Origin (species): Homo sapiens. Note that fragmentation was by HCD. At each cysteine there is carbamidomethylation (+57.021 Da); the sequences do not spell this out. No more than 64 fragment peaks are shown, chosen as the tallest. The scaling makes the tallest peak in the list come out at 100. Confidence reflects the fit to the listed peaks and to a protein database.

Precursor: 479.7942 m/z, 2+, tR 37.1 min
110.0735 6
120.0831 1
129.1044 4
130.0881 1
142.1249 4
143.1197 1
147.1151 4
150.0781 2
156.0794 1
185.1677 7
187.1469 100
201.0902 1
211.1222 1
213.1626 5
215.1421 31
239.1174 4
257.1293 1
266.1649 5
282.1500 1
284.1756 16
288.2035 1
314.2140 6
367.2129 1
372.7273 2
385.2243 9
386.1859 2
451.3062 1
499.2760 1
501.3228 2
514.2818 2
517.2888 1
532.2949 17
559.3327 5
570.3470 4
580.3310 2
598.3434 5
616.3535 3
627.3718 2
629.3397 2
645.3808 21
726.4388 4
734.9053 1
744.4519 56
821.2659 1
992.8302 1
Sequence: TIVLFTHK
Confidence: 99%
Alternatives: none
Modified residues: none
Formula: C46H75N11O11
Theoretical neutral mass: 957.5648 Da
Precursor mass error: +9.5 ppm
Protein's organism: Homo sapiens
Measured neutral mass: 957.574 Da
Residues whose order the peaks leave open: T1-I2
Fragment annotation: [(110.0735, "imm. H"), (120.0831, "imm. F"), (129.1044, "y(1)-H2O"), (130.0881, "y(1)-NH3"), (147.1151, "y(1)"), (185.1677, "int IV-CO"), (187.1469, "a(2)"), (211.1222, "int TH-CO"), (213.1626, "int IV"), (215.1421, "b(2)"), (239.1174, "int TH"), (266.1649, "y(2)-H2O"), (284.1756, "y(2)"), (314.2140, "b(3)"), (367.2129, "y(3)-H2O"), (372.7273, "y(6)²⁺"), (385.2243, "y(3)"), (386.1859, "int FTH"), (499.2760, "int LFTH"), (514.2818, "y(4)-H2O"), (532.2949, "y(4)"), (627.3718, "y(5)-H2O"), (645.3808, "y(5)"), (726.4388, "y(6)-H2O"), (744.4519, "y(6)")]